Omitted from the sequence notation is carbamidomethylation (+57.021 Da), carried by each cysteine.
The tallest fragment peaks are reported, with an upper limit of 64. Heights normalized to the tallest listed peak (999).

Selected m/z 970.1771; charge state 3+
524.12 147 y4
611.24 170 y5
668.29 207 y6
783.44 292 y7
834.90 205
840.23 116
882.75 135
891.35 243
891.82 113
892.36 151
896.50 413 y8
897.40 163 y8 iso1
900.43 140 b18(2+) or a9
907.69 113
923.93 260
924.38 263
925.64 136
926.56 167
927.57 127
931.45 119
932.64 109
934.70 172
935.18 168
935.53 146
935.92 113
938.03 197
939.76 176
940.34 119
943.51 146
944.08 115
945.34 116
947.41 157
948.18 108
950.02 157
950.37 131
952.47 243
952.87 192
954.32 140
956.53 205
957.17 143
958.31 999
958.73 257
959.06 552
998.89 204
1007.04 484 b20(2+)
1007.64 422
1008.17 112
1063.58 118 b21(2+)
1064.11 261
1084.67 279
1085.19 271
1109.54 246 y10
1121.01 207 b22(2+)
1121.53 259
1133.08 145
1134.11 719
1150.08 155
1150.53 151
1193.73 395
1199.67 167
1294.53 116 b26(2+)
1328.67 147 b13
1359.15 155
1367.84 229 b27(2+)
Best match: NLMLVGDGKDATIITGSLNVIDGSTTFR (0.90)
Formula: C125H210N34O43S; Matched intensity: 22%; Bonds covered: 9 of 27; Measured neutral mass: 2907.509 Da

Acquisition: Species of origin: Arabidopsis thaliana. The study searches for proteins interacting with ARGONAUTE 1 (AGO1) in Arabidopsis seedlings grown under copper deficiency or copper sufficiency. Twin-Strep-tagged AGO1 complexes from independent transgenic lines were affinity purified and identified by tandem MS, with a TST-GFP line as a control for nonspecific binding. Sample details: strain: Col-0; material: seedlings; time: 12 days growth; extract: Strep-Tactin affinity purification of TST-AGO1 complexes. For digestion, trypsin was used. Recorded with CID fragmentation (instrument: Orbitrap Fusion). Fragment masses are of low resolution, good to about 0.5 m/z.